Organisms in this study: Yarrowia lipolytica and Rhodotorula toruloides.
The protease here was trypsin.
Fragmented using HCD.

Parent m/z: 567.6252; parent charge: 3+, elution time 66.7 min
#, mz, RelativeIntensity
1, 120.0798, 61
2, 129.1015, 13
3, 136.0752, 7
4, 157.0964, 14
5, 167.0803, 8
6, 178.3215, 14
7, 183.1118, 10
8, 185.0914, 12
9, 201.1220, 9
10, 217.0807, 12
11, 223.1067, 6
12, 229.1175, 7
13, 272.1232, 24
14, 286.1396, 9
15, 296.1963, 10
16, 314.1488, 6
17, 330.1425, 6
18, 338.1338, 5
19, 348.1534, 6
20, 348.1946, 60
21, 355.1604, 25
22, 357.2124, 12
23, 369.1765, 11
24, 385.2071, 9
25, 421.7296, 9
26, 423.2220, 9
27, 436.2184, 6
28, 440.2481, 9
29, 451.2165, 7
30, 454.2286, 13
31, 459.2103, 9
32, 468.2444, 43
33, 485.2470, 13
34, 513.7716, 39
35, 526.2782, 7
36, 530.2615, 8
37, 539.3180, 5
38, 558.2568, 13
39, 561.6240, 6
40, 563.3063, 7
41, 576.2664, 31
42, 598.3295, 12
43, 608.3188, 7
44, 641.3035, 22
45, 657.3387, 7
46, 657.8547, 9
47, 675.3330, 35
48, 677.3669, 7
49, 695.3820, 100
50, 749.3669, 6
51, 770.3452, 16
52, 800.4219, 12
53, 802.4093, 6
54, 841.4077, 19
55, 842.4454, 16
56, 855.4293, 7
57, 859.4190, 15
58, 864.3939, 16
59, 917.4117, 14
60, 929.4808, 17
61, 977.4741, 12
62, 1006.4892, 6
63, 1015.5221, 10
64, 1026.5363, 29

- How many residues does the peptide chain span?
  16 amino acid residues.

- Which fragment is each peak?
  {"485.2470": "y5", "598.3295": "y6 +L", "695.3820": "y7 +P", "348.1946": "y7 2+", "842.4454": "y8 +F", "421.7296": "y8 2+", "929.4808": "y9 +S", "1026.5363": "y10 +P", "513.7716": "y10 2+", "563.3063": "y11 2+ +V", "677.3669": "y13 2+ +ID", "802.4093": "y15 2+ +SY", "185.0914": "b2 +PS", "348.1534": "b3 +Y", "576.2664": "b5 +ID", "675.3330": "b6 +V", "859.4190": "b8 +PS", "1006.4892": "b9 +F", "749.3669": "b14 2+", "129.1015": "y1-H2O", "167.0803": "b2-H2O", "330.1425": "b3-H2O", "558.2568": "b5-H2O", "841.4077": "b8-H2O", "157.0964": "a2", "561.6240": "prec-H2O 3+", "183.1118": "int LS-H2O", "201.1220": "int LS", "229.1175": "int ID", "120.0798": "imm(F)", "136.0752": "imm(Y)"}

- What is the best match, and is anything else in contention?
  PSYIDVPSFPLSHGGK (confidence 99%)

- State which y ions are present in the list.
  y5, y6, y7, y8, y9, y10, y11, y13 and y15.

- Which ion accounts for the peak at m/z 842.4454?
  The peak at m/z 842.4454 is y8: the last 8 residues (FPLSHGGK), charge 1+.

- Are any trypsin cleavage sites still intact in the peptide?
  No.

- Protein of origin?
  RHTO0S13e05160g1_1 (RHTO0S_13e05160g, A0A061BAT8, Rhodotorula toruloides), residues 2 to 17; the same sequence is also encoded elsewhere (other genes: 2).